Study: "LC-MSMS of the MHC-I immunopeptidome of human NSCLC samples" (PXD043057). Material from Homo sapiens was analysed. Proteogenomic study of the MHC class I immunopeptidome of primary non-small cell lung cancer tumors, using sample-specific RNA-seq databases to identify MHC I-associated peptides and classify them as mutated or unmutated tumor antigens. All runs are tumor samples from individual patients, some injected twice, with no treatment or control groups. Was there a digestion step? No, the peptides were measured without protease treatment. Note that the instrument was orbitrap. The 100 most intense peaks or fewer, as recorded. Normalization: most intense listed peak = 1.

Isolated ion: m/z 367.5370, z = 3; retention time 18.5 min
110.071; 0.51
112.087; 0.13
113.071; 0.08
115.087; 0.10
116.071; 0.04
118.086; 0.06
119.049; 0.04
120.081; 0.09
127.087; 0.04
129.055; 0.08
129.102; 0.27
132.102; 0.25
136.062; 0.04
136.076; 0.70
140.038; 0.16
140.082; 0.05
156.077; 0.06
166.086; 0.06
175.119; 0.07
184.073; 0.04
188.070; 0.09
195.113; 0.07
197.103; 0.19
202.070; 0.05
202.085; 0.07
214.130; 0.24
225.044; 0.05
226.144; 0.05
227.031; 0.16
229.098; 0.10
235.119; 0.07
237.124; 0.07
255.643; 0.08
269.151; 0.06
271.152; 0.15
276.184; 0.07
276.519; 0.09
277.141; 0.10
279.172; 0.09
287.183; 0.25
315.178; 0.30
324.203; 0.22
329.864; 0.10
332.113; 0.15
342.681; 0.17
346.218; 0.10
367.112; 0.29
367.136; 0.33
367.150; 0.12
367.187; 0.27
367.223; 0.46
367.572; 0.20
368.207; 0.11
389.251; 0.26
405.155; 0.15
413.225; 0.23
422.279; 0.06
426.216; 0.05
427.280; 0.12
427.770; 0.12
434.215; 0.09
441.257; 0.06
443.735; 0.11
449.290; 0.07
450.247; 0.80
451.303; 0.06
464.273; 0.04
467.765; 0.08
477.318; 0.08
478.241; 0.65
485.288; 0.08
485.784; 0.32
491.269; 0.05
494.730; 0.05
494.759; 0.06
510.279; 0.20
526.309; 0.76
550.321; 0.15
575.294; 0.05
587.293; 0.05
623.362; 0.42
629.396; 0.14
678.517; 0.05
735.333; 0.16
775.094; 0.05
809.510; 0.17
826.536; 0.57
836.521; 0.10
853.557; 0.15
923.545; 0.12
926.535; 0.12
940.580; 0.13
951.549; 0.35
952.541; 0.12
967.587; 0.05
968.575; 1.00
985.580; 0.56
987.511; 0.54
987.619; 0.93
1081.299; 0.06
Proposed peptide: GRTYPHRTL [firm]
Mass error: +0.4 ppm; Bonds covered: 6 of 8; From protein: DBH-like monooxygenase protein 1 (MOXD1, Q6UVY6); Residues: 22-30; Organism: Homo sapiens; Observed mass: 1099.589 Da; Order not shown by the fragments: G1-R2, R7-T8
Annotation: imm H (110.071), imm R-NH3 (112.087), y1 (132.102), imm Y (136.076), b2-NH3 (197.103), b2 (214.130), a3 (287.183), b3 (315.178), y3 (389.251), b7-NH3 2+ (426.216), a4 (450.247), b4 (478.241), y4 (526.309), b5 (575.294), y5 (623.362)